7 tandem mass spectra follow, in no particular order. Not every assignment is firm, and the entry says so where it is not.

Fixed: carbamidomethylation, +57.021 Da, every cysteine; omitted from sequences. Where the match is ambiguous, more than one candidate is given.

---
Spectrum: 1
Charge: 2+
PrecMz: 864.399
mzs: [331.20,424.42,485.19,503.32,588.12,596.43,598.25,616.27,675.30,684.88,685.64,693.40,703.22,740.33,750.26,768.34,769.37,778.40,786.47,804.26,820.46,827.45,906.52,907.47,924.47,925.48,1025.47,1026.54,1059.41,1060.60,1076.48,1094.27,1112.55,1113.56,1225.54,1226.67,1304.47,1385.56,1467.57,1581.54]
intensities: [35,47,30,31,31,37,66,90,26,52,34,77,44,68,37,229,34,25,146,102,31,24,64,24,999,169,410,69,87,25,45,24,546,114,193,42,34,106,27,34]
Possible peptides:
1. GDGLCLSTPSGSTAYNK | 99%
Theoretical neutral mass: 1726.7832 Da | Explained intensity: 84% | Neutral mass: 1726.783 Da
Identified fragments: 485.19 is b5-18; 503.32 is b5; 588.12 is a6; 596.43 is y5; 598.25 is b6-18; 616.27 is b6; 675.30 is a7; 693.40 is y13^2; 703.22 is b7; 740.33 is y7; 778.40 is y15^2; 786.47 is b8-18; 804.26 is b8; 827.45 is y8; 906.52 is y9-18; 924.47 is y9; 925.48 is y9 13C; 1025.47 is y10; 1026.54 is y10 13C; 1112.55 is y11; 1113.56 is y11 13C; 1225.54 is y12; 1226.67 is y12 13C; 1304.47 is b14; 1385.56 is y13; 1467.57 is b15; 1581.54 is b16

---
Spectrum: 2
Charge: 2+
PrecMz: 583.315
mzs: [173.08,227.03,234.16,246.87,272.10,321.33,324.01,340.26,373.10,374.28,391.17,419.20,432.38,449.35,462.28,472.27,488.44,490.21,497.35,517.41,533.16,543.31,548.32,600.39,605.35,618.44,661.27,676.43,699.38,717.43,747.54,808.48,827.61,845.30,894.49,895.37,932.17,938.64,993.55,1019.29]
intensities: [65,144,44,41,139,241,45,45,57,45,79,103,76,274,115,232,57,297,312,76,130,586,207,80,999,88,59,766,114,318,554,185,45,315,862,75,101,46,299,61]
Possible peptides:
1. TAVFAAGVQSSK | 99%
Theoretical neutral mass: 1164.6139 Da | Explained intensity: 88% | Neutral mass: 1164.615 Da
Identified fragments: 173.08 is b2; 234.16 is y2; 272.10 is b3; 321.33 is y3; 391.17 is a4; 419.20 is b4; 432.38 is y4-17; 449.35 is y4; 462.28 is a5; 472.27 is b5-18; 488.44 is y10-18^2; 490.21 is b5; 497.35 is y10^2; 543.31 is b6-18; 548.32 is y5; 600.39 is b7-18; 605.35 is y6; 618.44 is b7; 676.43 is y7; 699.38 is b8-18; 717.43 is b8; 747.54 is y8; 827.61 is b9-18; 845.30 is b9; 894.49 is y9; 895.37 is y9 13C; 993.55 is y10; 1019.29 is b11

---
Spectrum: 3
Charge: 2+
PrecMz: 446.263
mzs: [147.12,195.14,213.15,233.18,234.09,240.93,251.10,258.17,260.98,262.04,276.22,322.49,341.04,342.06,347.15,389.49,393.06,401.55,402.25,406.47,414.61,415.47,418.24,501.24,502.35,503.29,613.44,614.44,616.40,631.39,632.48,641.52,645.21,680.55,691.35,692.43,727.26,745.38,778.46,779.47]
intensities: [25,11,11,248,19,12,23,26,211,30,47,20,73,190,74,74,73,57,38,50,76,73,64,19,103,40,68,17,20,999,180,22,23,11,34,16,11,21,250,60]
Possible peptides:
1. LFELIEK | 99%
Theoretical neutral mass: 890.5113 Da | Explained intensity: 67% | Neutral mass: 890.511 Da
Identified fragments: 147.12 is y1; 233.18 is a2; 258.17 is y2-18; 260.98 is b2; 276.22 is y2; 502.35 is y4; 503.29 is b4; 613.44 is y5-18; 616.40 is b5; 631.39 is y5; 632.48 is y5 13C; 745.38 is b6; 778.46 is y6; 779.47 is y6 13C

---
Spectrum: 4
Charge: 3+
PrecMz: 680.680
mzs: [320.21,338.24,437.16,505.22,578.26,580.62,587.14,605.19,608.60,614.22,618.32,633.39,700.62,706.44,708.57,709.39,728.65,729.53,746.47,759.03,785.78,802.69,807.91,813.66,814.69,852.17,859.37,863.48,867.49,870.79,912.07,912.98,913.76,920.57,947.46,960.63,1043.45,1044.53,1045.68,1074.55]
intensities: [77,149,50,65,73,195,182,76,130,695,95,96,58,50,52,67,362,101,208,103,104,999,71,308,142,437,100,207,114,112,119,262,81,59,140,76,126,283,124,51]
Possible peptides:
1. AEHVSVEDVNTIIKDNEK | 99%
Theoretical neutral mass: 2039.0171 Da | Explained intensity: 51% | Neutral mass: 2039.018 Da
Identified fragments: 320.21 is b3-18; 338.24 is b3; 437.16 is b4; 505.22 is y4; 614.22 is y16^3; 633.39 is y5; 700.62 is y12-18^2; 709.39 is y12^2; 746.47 is y6; 759.03 is y13^2; 802.69 is y14^2; 852.17 is y15^2; 867.49 is b8; 920.57 is y16^2; 947.46 is b17^2; 960.63 is y8; 1074.55 is y9

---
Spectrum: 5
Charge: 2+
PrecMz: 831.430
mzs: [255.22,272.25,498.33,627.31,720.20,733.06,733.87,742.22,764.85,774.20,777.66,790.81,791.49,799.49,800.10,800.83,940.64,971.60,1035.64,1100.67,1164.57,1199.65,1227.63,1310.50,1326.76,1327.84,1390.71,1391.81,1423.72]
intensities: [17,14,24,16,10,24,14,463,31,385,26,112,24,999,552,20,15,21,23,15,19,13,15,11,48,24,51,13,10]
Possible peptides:
1. DRPEETVISTVM[Oxidation]LR | 90%
Theoretical neutral mass: 1660.8454 Da | Explained intensity: 53% | Neutral mass: 1660.845 Da
Identified fragments: 255.22 is b2-17; 272.25 is b2; 498.33 is b4; 627.31 is b5; 764.85 is y13-18^2; 774.20 is y13^2; 799.49 is a7; 1035.64 is y9; 1227.63 is b11; 1390.71 is y12; 1391.81 is y12 13C

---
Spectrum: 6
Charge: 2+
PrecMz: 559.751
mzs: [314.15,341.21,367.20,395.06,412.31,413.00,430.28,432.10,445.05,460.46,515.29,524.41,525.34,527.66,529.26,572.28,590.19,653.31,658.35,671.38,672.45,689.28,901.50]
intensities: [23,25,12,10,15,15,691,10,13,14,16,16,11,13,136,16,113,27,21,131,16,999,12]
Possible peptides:
1. ESSQSAVPDQA | 90%
Theoretical neutral mass: 1117.4887 Da | Explained intensity: 89% | Neutral mass: 1117.487 Da
Identified fragments: 430.28 is y4; 529.26 is y5; 590.19 is b6; 671.38 is b7-18; 672.45 is b7-18 13C; 689.28 is b7

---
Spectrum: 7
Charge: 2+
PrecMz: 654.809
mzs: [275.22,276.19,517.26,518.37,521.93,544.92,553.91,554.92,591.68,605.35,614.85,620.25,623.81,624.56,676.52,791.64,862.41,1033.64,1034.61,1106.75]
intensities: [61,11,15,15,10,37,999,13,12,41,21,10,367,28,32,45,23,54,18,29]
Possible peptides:
1. [Acetyl]-CTSLTLETADR | 50%
Neutral mass: 1307.603 Da
Identified fragments: 544.92 is y10-18^2; 553.91 is y10^2; 605.35 is b5; 1106.75 is y10

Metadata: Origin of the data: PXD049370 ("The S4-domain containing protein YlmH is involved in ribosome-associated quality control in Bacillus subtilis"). The sample analysed here came from Bacillus subtilis subsp. subtilis str. 168. Digestion: trypsin. For these measurements the instrument was Q Exactive Plus. Fragments were measured at unit resolution, so match them within 0.5 m/z.